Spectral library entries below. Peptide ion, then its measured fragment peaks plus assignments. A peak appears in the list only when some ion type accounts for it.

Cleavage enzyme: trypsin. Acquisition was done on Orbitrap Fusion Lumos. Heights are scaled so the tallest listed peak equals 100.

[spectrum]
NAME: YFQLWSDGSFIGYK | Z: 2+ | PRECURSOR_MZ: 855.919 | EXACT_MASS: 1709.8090
m/z;Abundance;ion
147.113;58;y1
159.092;49;Imm-W
214.155;25;int(QL-CO)
242.151;23;int(QL)
276.136;28;int(FQ)
283.145;100;a2
311.140;48;b2
367.197;39;y3
439.199;51;b3
480.284;37;y4
627.360;18;y5
771.403;43;y7
886.426;25;y8
973.463;72;y9
1159.540;53;y10
1272.616;35;y11
Confidence in the match: high